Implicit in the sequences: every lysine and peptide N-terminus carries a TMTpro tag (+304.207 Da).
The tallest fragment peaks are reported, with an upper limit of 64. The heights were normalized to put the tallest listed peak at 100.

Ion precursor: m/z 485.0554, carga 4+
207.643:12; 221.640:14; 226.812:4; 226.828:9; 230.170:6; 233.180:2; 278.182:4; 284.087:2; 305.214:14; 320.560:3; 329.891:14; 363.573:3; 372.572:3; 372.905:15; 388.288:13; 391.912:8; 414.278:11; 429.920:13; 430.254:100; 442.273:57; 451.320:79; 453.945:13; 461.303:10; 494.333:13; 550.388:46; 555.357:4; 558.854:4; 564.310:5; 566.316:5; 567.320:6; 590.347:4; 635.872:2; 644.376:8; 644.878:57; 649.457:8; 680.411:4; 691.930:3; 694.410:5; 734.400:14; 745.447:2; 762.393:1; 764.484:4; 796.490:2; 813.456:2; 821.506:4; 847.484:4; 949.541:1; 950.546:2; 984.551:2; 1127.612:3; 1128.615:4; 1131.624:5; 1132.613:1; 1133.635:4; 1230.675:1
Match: HIKEGDVVK
P(correct): 99%
Molecular formula: C69[13C]21H152N16[15N]6O23; Calculated monoisotopic mass: 1936.1927 Da; Precursor mass error: -0.1 ppm; Explained intensity: 75%; Species: Bdellovibrio bacteriovorus; Neutral mass: 1936.192 Da; Order taken from the database: none
Identified fragments: b_1²⁺ at 221.640; b_2²⁺ at 278.182; cleaved tag at 305.214; b_3³⁺ at 329.891; b_4³⁺ at 372.905; b_5³⁺ at 391.912; a_1 at 414.278; b_6³⁺ at 430.254; b_1 at 442.273; y_1 at 451.320; b_3²⁺ at 494.333; y_2 at 550.388; b_2 at 555.357; b_4²⁺ at 558.854; b_6-H2O²⁺ at 635.872; b_6²⁺ at 644.878; y_3 at 649.457; y_7²⁺ at 691.930; b_7²⁺ at 694.410; int KEGD at 734.400; y_4 at 764.484; y_5 at 821.506; y_6 at 950.546

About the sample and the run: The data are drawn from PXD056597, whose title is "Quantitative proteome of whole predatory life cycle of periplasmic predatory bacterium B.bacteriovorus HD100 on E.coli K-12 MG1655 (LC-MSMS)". In terms of species, the sample is from Bdellovibrio bacteriovorus HD100. Recorded for this sample: strain: HD100 and K-12 MG1655; material: cell pellet; genotype: wild type; medium: Ca/HEPES buffer. The protease here was trypsin. MS used: Orbitrap Fusion Lumos.